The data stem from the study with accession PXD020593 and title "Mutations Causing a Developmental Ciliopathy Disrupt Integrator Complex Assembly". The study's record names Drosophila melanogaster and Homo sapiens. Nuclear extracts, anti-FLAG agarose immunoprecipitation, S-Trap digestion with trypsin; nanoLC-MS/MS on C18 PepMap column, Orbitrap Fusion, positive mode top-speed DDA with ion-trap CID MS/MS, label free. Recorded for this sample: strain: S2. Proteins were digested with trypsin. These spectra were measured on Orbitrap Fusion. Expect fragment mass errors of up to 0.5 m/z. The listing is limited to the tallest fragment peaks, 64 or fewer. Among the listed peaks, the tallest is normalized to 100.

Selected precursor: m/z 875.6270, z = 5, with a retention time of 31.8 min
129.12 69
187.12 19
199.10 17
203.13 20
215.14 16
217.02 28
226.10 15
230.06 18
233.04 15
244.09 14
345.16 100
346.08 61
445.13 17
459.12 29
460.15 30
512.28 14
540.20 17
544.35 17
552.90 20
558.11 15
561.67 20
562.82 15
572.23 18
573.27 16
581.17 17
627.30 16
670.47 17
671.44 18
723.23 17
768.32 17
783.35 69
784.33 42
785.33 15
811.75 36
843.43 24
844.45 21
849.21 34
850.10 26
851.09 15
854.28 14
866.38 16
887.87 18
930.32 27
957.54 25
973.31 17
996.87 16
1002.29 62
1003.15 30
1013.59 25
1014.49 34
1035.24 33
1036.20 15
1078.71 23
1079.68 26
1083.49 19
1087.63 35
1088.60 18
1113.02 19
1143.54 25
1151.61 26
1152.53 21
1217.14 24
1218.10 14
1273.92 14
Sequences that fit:
1) NDKPGPNSQTTMVSEEIIMQFLNSKEDEKANDPLLDPTK: secure, 99%
Formula: C186H301N49O68S2
Explained intensity: 46%
Cleavages seen: 17 of 38
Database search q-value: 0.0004
Assignments: 129.12 -> y1-H2O, 230.06 -> b2, 345.16 -> y3, 460.15 -> y4, 512.28 -> b5, 723.23 -> b7, 768.32 -> y20+++, 783.35 -> y7, 784.33 -> y7 M+1, 811.75 -> y21+++, 930.32 -> y24+++, 957.54 -> y17++, 973.31 -> y25+++, 1002.29 -> y26+++, 1014.49 -> y18++, 1035.24 -> y27+++, 1083.49 -> y10, 1087.63 -> y19++, 1151.61 -> y20++, 1217.14 -> y21++, 1273.92 -> y22++